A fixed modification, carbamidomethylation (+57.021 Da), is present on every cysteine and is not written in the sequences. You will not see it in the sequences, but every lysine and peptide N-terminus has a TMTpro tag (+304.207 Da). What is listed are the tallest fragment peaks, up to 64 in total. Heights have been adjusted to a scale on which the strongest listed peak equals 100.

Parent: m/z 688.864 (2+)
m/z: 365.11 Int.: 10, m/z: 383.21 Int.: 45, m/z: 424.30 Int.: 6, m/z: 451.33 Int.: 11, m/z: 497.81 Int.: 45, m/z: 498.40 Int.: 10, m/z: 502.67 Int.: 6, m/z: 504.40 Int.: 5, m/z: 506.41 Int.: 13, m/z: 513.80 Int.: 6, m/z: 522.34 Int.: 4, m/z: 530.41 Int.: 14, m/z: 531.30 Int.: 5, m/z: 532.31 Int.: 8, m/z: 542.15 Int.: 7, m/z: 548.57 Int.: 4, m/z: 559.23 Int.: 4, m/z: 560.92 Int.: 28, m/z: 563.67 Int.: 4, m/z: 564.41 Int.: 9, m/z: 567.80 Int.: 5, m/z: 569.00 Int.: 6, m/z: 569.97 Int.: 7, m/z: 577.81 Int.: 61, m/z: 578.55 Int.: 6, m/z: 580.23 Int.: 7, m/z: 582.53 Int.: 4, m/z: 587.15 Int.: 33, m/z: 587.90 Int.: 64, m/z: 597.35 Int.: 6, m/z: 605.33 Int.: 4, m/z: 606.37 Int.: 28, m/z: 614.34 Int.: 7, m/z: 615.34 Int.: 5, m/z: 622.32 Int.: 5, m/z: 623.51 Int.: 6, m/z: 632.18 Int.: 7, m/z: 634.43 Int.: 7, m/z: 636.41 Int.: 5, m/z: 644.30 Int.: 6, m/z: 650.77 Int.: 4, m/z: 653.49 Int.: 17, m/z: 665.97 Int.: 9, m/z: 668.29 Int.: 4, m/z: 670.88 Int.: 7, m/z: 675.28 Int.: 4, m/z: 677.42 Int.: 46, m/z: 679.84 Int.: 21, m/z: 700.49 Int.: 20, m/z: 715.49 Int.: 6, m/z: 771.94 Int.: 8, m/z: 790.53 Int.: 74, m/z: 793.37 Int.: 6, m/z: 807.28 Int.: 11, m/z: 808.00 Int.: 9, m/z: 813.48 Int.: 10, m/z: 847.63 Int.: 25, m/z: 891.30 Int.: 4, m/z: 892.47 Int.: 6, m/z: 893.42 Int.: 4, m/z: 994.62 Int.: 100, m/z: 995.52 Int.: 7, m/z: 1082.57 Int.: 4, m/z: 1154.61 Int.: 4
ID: TSALLGFCGF
Conf.: very high, 99%
Next best: none in contention
Modified residues: only the fixed ones
Elemental formula: C57[13C]7H98N12[15N]2O17S
Intensity explained: 46%
Bonds covered: 6 of 9
Specificity: one end was not made by the enzyme
Order taken from the database: T1-A3, G9-F10
Peak annotations: y(3)-H2O (365.11), y(3) (383.21), y(4) (530.41), y(4) isotope (531.30), b(3) (564.41), y(5) (587.15), b(4) (677.42), precursor-H2O 2+ (679.84), y(6) (700.49), b(5) (790.53), y(7) (813.48), b(6) (847.63), b(7) (994.62), b(7) isotope (995.52), b(8) (1154.61)

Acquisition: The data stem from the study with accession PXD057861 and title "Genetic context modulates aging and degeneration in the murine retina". Organism(s): Mus musculus. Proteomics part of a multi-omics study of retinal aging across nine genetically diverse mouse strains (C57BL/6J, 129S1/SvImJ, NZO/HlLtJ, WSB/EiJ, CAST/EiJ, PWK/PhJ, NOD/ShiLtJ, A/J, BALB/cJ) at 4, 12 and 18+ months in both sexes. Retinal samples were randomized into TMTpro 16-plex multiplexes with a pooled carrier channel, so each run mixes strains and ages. Experimental condition: material: retina; mixed conditions: nine mouse strains at 4, 12 and 18 months, both sexes, plus pooled carrier channel. The proteins had been digested by trypsin. Spectra from Orbitrap Eclipse, fragmentation method CID. Expect fragment mass errors of up to 0.5 m/z.